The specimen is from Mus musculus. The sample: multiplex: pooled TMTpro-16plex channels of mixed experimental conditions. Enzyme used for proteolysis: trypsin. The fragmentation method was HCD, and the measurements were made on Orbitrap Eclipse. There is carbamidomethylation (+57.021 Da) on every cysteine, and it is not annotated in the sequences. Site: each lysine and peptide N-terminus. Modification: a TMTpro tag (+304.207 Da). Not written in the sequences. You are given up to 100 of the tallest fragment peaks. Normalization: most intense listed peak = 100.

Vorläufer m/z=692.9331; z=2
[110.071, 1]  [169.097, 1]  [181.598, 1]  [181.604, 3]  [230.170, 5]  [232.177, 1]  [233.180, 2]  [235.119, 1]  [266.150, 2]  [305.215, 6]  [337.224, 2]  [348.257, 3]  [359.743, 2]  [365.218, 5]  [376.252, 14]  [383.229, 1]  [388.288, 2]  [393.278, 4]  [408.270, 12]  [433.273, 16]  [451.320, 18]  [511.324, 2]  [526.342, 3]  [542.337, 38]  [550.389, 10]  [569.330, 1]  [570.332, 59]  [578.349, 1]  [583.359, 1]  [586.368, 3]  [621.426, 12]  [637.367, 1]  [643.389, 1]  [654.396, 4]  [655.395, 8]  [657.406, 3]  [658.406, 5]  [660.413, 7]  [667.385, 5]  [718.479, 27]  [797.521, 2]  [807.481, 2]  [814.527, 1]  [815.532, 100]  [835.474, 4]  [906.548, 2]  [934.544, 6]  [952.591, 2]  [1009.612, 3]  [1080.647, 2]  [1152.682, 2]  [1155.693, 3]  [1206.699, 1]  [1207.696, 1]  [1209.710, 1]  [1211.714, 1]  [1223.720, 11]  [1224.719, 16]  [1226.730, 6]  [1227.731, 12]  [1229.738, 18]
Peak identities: 110.071 = immonium H, 169.097 = int(PA), 235.119 = int(HP), 266.150 = int(PPA), 305.215 = intact tag, 348.257 = a1, 359.743 = y4(2+), 365.218 = int(PPAV), 376.252 = b1, 408.270 = y5(2+), 433.273 = b2, 451.320 = y1, 542.337 = a3, 550.389 = y2, 570.332 = b3, 621.426 = y3, 667.385 = b4, 718.479 = y4, 807.481 = a6, 815.532 = y5, 835.474 = b6, 906.548 = a7, 934.544 = b7, 952.591 = y6, 1009.612 = y7
Putative IDs: {"AGHPPAVK": "99%"}
Mods: only the fixed ones
Calculated monoisotopic mass: 1383.8484 Da
Measured neutral mass: 1383.852 Da
Order taken from the database: none